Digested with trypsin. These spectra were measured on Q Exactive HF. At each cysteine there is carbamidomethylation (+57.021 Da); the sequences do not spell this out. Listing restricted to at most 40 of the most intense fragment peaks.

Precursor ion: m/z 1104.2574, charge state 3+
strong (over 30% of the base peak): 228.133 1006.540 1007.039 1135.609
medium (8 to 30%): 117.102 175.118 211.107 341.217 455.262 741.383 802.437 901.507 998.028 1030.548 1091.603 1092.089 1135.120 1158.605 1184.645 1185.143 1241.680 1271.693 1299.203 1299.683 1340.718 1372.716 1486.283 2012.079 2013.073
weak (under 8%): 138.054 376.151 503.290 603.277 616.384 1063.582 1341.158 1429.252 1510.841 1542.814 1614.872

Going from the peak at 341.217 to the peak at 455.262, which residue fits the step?
The gap equals 114.045 and corresponds to asparagine (N), which has a residue mass of 114.043.

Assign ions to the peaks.
175.118 [y1]; 503.290 [y4]; 616.384 [y5]; 802.437 [y7]; 901.507 [y8]; 1030.548 [y9]; 1158.605 [y10]; 1271.693 [y11]; 1614.872 [y14]; 2012.079 [y18]; 1006.540 [y18^2+]; 1091.603 [y20^2+]; 1135.120 [y21^2+]; 1184.645 [y22^2+]; 228.133 [b2]; 341.217 [b3]; 455.262 [b4]; 1299.683 [b12]; 1510.841 [y13-NH3]; 998.028 [y18-NH3^2+]; 211.107 [b2-NH3]; 376.151 [internal LM(+15.99)D]; 1007.039 [y18^2+ 13C]; 1185.143 [y22^2+ 13C]; 2013.073 [y18 13C]

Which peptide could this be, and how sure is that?
VQLNLM(+15.99)DLVSGIPATQSQKIQEVGEITNLR
ID confidence: 0.99

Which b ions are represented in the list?
b2, b3, b4 and b12.